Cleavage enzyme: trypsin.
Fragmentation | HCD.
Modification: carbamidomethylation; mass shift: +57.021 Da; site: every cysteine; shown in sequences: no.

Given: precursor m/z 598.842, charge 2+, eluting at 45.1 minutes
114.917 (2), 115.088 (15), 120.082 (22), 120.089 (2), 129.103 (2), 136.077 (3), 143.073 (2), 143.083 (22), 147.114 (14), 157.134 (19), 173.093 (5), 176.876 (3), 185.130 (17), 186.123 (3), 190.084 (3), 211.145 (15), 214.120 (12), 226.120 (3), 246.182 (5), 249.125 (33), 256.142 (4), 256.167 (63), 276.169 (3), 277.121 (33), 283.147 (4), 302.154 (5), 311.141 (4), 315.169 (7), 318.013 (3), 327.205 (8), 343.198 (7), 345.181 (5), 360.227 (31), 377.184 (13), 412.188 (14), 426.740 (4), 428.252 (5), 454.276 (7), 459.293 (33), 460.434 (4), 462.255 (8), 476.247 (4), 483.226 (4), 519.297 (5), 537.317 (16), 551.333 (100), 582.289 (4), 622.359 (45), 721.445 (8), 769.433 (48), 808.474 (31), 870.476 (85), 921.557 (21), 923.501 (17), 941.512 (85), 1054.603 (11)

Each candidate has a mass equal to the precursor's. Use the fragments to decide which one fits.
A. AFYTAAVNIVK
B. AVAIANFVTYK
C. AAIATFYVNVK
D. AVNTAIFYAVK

AAIATFYVNVK, candidate C.

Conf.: 99%
Explained peaks:
a2	115.088
immonium F	120.082
y1-18	129.103
immonium Y	136.077
b2	143.083
y1	147.114
internal-AI-28	157.134
internal-AT	173.093
internal-AI	185.130
internal-VN-28	186.123
internal-VN	214.120
y2	246.182
internal-TF	249.125
b3	256.167
internal-FY-28	283.147
internal-FY	311.141
b4	327.205
y3-17	343.198
y3	360.227
internal-YVN	377.184
internal-TFY	412.188
y7-18^2	426.740
b5	428.252
y4	459.293
y8-18^2	462.255
internal-ATFY	483.226
y9-17^2	519.297
y5	622.359
y6	769.433
y7	870.476
y8-18	923.501
y8	941.512
y9	1054.603